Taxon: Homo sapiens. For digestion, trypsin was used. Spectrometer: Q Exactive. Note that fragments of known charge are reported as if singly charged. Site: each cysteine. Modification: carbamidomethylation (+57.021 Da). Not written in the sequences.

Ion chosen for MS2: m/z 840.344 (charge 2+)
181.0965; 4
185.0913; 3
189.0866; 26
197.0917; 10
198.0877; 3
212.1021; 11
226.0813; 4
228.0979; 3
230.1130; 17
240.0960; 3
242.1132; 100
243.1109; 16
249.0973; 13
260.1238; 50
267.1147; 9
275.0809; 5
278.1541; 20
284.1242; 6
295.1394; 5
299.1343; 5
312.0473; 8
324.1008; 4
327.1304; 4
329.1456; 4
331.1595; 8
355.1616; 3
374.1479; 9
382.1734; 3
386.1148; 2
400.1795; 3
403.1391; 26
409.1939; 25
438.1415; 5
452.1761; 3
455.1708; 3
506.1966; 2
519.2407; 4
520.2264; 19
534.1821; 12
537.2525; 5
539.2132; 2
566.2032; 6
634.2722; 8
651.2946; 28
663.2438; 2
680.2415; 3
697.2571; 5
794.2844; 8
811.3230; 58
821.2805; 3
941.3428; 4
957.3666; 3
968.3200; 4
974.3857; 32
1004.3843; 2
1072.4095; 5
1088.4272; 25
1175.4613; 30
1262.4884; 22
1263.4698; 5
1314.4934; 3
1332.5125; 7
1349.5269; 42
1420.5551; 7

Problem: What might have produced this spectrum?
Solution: TSAASSSNYCNQMMK (prob. 99%)

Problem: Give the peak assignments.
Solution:
b3-H2O 242.1132
y6 811.3230
b3 260.1238
y11 1349.5269
y7 974.3857
y9 1175.4613
y5 651.2946
b2 189.0866
CNQ internal 403.1391
y3 409.1939
y8 1088.4272
y10 1262.4884
y2 278.1541
y4-NH3 520.2264
SAA internal 230.1130
CNQM internal 534.1821
SAA-H2O internal 212.1021
NQM internal 374.1479
y5-NH3 634.2722
b4 331.1595
y11-NH3 1332.5125
y12 1420.5551
YCNQ internal 566.2032
CN internal 275.0809
NYC internal 438.1415
y4 537.2525
y4-H2O 519.2407
YC internal 324.1008
SSNY internal 452.1761
y7-NH3 957.3666
b5-H2O 400.1795